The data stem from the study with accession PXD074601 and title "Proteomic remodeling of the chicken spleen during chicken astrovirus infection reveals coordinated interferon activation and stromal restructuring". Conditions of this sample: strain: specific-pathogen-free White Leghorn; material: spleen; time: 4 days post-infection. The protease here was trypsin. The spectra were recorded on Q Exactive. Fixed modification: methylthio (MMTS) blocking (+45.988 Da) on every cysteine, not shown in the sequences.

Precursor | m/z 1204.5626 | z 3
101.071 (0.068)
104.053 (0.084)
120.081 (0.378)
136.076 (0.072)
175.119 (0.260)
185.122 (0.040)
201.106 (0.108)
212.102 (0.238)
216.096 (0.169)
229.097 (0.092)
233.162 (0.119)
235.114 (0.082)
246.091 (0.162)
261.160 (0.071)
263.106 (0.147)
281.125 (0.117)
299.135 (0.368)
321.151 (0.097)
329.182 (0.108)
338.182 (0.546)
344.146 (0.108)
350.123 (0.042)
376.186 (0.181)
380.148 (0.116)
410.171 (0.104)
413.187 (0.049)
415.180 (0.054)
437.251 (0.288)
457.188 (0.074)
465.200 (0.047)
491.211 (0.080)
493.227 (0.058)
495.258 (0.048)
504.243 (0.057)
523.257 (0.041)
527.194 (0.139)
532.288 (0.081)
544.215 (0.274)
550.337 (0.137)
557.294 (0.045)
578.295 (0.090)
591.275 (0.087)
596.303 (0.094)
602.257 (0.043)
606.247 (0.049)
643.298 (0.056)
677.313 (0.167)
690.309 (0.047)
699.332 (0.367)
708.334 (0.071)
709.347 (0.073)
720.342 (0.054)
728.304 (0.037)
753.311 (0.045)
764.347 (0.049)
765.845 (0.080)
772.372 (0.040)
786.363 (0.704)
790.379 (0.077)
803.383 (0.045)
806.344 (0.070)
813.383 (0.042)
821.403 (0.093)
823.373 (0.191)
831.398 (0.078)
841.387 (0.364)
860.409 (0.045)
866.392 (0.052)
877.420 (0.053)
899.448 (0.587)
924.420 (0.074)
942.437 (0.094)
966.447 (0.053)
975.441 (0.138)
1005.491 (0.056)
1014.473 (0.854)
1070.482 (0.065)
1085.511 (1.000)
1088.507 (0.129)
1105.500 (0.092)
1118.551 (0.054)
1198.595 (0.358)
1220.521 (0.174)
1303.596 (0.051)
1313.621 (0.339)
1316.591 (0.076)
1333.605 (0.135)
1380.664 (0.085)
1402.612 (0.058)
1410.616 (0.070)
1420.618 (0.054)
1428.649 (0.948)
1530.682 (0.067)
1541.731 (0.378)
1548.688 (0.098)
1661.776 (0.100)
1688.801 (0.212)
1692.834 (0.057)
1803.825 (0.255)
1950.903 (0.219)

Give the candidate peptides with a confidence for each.
MNPNSPSITYDISQLFDFIDDLADLSCLVYR
Estimated confidence: 99%

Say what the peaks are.
101.071: immonium Q
104.053: immonium M
120.081: immonium F
136.076: immonium Y
175.119: y1
212.102: int NP
216.096: int SQ
246.091: b2
261.160: int LF
281.125: int PNS-H2O
299.135: int PNS
329.182: int ISQ
338.182: y2
344.146: int IDD
350.123: int LSC
376.186: int LFD
380.148: int TYD
410.171: int FDF
415.180: int DDLA
437.251: y3
457.188: b4
491.211: int DFID
493.227: int ITYD
504.243: int QLFD
523.257: int LFDF
527.194: b5-NH3
544.215: b5
550.337: y4
596.303: int PNSPSI
677.313: int PSITYD
699.332: y5
728.304: b7
786.363: y6
823.373: b8-H2O
841.387: b8
899.448: y7
924.420: b9-H2O
942.437: b9
1014.473: y8
1085.511: y9
1105.500: b10
1198.595: y10
1220.521: b11
1313.621: y11
1316.591: b12-NH3
1333.605: b12
1428.649: y12
1530.682: b14-H2O
1541.731: y13
1548.688: b14
1661.776: b15
1688.801: y14
1803.825: y15
1950.903: y16

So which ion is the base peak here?
m/z 1085.511 corresponds to y9, i.e. the last 9 residues (ADLSCLVYR), charge 1+.

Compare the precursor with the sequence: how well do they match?
Compared with the calculated m/z (1204.5629), the error amounts to -0.3 ppm.

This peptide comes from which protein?
Enhancer of rudimentary homolog (ERH, A0A8V0ZKL5), residues 51 to 81.